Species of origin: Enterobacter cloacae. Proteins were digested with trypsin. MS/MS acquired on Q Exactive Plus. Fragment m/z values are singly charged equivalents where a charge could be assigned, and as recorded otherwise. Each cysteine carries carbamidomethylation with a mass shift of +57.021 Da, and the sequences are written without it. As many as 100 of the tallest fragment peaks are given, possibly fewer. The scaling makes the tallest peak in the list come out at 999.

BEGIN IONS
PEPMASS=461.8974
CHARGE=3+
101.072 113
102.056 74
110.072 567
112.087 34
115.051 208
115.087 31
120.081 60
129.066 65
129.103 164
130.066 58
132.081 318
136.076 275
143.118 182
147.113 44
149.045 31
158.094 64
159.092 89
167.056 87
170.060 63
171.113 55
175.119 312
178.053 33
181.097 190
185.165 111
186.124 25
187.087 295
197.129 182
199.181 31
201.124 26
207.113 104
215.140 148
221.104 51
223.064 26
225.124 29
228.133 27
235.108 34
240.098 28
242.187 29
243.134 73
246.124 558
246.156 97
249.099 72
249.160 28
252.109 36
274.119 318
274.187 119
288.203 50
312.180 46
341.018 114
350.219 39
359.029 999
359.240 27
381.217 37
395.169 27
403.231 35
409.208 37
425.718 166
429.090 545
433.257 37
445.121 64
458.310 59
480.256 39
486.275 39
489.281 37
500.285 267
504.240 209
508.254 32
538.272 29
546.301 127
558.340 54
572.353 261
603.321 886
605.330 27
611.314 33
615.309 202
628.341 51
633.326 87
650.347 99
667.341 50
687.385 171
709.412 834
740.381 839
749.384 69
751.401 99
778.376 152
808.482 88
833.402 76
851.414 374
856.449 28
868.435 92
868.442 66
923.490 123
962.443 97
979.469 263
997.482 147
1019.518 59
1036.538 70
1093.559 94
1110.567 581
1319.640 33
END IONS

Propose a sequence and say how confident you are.
SWLEQHGGGGTVR
Assignment confidence: 99%

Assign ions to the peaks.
{"175.12": "y(1)", "274.19": "y(2)", "489.28": "y(5)", "546.30": "y(6)", "603.32": "y(7)", "740.38": "y(8)", "868.44": "y(9)", "997.48": "y(10)", "1110.57": "y(11)", "274.12": "b(2)", "158.09": "y(1)-17", "851.41": "y(9)-17", "425.72": "y(9)-18^2+", "979.47": "y(10)-18", "246.12": "a(2)", "252.11": "int HGG", "395.17": "int EQH", "508.25": "int LEQH", "101.07": "imm. Q", "102.06": "imm. E", "110.07": "imm. H", "112.09": "imm. R-17", "159.09": "imm. W"}

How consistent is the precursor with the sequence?
The deviation from the calculated m/z of 461.8970 is +0.9 ppm.

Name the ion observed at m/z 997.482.
Peak at m/z 997.482, assigned y(10): the last 10 residues (EQHGGGGTVR), charge 1+.

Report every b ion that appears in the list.
b2.